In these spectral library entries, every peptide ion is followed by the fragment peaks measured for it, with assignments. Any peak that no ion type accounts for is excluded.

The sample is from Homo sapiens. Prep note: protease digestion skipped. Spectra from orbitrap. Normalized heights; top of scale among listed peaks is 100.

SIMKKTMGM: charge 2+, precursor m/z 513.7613
BEGIN PEAKS
74.06: 2 (immonium T)
84.08: 20 (immonium K-NH3)
86.10: 22 (immonium L/I)
104.05: 19 (immonium M)
150.06: 8 (y1)
173.13: 100 (a2)
189.07: 1 (y2-H2O)
201.12: 24 (b2)
205.10: 1 (internal-TM-CO)
207.08: 8 (y2)
233.10: 2 (internal-TM)
257.20: 3 (internal-KK)
260.14: 8 (internal-MK)
338.12: 2 (y3)
388.24: 4 (internal-MKK)
489.29: 7 (internal-MKKT)
567.26: 15 (y5)
588.36: 1 (b5)
677.35: 8 (y6-H2O)
689.41: 1 (b6)
695.36: 22 (y6)
808.39: 2 (y7-H2O)
820.44: 1 (b7)
826.40: 47 (y7)
939.48: 2 (y8)
1026.52: 22 (precursor)
END PEAKS
Estimated probability: 99%

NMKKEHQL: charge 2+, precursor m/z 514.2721
BEGIN PEAKS
84.05: 5 (immonium E-H2O)
84.08: 100 (immonium K-NH3)
86.10: 6 (immonium L/I)
87.06: 8 (a1)
101.07: 9 (immonium Q)
104.05: 22 (immonium M)
110.07: 36 (immonium H)
132.10: 5 (y1)
218.10: 54 (a2)
229.07: 8 (b2-NH3)
242.15: 39 (y2-H2O)
243.13: 25 (y2-NH3)
246.09: 9 (b2)
397.22: 8 (y3)
526.26: 8 (y4)
654.36: 41 (y5)
768.38: 12 (b6)
782.45: 51 (y6)
1027.54: 62 (precursor)
END PEAKS
Estimated probability: 99%

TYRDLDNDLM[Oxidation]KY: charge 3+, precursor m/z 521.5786
BEGIN PEAKS
136.08: 100 (immonium Y)
182.08: 57 (y1)
230.08: 9 (internal-DN)
237.12: 60 (a2)
265.12: 10 (b2)
276.14: 30 (internal-M[Oxidation]K)
293.15: 9 (y2-NH3)
310.18: 65 (y2)
343.16: 7 (y5²⁺)
393.21: 11 (y3-CH4SO)
421.22: 7 (b3)
435.20: 7 (internal-YRD)
457.21: 48 (y3)
500.25: 17 (precursor-CH4SO³⁺)
518.23: 11 (b4-H2O)
536.25: 39 (b4)
570.30: 22 (y4)
621.33: 32 (a5)
649.33: 19 (b5)
685.32: 16 (y5)
735.37: 7 (y6-CH4SO)
746.35: 9 (b6-H2O)
764.36: 82 (b6)
799.37: 8 (y6)
878.40: 14 (b7)
976.41: 12 (b8-NH3)
993.43: 41 (b8)
1281.58: 7 (y10-NH3)
1562.72: 32 (precursor)
END PEAKS
Estimated probability: 99%

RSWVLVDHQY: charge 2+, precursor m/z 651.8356
BEGIN PEAKS
101.07: 13 (immonium Q)
110.07: 58 (immonium H)
136.08: 31 (immonium Y)
159.09: 2 (immonium W)
182.08: 17 (y1)
225.10: 3 (internal-DH-CO)
253.09: 7 (internal-DH)
266.13: 7 (internal-HQ)
292.13: 24 (y2-H2O)
293.11: 19 (y2-NH3)
310.14: 5 (y2)
381.15: 3 (internal-DHQ)
447.20: 5 (y3)
501.29: 2 (a4)
529.29: 6 (b4)
562.22: 2 (y4)
614.38: 3 (a5)
642.38: 11 (b5)
643.31: 8 (precursor-NH3²⁺)
713.45: 6 (a6)
741.45: 15 (b6)
838.46: 2 (b7-H2O)
839.45: 4 (b7-NH3)
856.47: 100 (b7)
965.53: 2 (a8)
975.53: 4 (b8-H2O)
976.51: 2 (b8-NH3)
993.52: 50 (b8)
1121.58: 23 (b9)
END PEAKS
Estimated probability: 99%

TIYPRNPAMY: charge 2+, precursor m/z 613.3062
BEGIN PEAKS
86.10: 47 (immonium L/I)
104.05: 22 (immonium M)
112.09: 2 (immonium R-NH3)
136.08: 100 (immonium Y)
182.08: 50 (y1)
187.14: 98 (a2)
215.14: 37 (b2)
313.12: 15 (y2)
424.70: 2 (y7²⁺)
481.21: 3 (y4)
536.29: 9 (internal-PRNPA)
667.33: 4 (internal-PRNPAM)
745.39: 16 (b6)
848.41: 83 (y7)
913.49: 41 (b8)
1011.47: 69 (y8)
1016.53: 8 (a9)
1044.52: 10 (b9)
END PEAKS
Estimated probability: 99%